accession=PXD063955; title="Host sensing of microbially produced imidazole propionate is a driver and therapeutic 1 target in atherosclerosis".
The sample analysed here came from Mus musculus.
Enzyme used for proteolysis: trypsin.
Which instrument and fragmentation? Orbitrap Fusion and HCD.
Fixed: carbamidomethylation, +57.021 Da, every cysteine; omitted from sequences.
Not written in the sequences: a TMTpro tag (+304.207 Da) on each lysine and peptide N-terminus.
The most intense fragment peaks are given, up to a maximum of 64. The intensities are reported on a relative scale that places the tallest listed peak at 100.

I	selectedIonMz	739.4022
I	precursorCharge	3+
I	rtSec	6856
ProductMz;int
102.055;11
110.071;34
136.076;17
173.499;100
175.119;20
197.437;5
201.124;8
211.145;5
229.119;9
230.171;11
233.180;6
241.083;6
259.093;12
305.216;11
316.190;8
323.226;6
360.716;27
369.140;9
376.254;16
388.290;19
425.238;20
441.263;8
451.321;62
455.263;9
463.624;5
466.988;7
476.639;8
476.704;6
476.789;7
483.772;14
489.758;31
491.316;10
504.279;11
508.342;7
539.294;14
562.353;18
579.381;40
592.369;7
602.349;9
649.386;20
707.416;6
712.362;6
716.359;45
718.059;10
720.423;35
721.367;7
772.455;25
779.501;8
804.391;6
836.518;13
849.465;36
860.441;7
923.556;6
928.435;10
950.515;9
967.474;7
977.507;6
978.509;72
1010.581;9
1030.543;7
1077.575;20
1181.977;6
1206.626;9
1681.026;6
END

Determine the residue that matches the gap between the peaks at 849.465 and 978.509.
The difference is 129.044, which corresponds to glutamate (E), residue mass 129.043.

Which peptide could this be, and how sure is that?
#1 SVTGAEEVESSGSLQK | 99%

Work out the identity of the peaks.
451.321 -> y1, 579.381 -> y2, 779.501 -> y4, 836.518 -> y5, 923.556 -> y6, 1010.581 -> y7, 491.316 -> b2, 592.369 -> b3, 649.386 -> b4, 720.423 -> b5, 849.465 -> b6, 978.509 -> b7, 1077.575 -> b8, 1206.626 -> b9, 562.353 -> y2-NH3, 950.515 -> a7, 102.055 -> Imm-E, 305.216 -> tag ion

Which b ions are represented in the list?
b2, b3, b4, b5, b6, b7, b8 and b9.